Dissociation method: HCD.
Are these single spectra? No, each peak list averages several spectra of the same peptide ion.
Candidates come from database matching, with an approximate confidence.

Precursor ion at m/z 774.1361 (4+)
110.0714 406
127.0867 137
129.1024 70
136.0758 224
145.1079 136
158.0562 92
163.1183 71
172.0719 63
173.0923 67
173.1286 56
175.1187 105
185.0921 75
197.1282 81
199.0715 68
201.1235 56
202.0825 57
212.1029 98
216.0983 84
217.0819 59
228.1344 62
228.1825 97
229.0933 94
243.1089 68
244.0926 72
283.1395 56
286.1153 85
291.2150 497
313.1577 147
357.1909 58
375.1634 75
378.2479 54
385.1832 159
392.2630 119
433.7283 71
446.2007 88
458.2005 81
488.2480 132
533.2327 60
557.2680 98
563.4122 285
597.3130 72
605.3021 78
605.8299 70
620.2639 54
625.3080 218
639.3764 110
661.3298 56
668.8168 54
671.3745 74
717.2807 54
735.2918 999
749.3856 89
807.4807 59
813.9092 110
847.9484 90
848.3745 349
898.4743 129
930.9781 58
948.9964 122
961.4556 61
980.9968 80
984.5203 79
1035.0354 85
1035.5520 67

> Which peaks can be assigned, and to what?
145.1079 cleaved tag, 291.2150 y1, 375.1634 b2, 446.2007 b3, 533.2327 b4, 563.4122 y2, 620.2639 b5, 639.3764 y7-CH4SO++, 671.3745 y7++, 717.2807 b6-H2O, 735.2918 b6, 749.3856 y16+++, 807.4807 y4, 848.3745 b7, 948.9964 y13-CH4SO++, 961.4556 b8, 980.9968 y13++

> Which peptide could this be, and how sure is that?
[+144.1021]-DDASSDILTATTSTNDM[+15.9949]K[+144.1021]DEDK[+144.1021]K[+144.1021] - confident

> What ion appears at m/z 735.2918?
The signal at m/z 735.2918 corresponds to b6, namely the first 6 residues (DDASSD), charge 1+.

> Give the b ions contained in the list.
b2, b3, b4, b5, b6, b7 and b8.

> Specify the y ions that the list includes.
y1, y2, y4, y7, y13 and y16.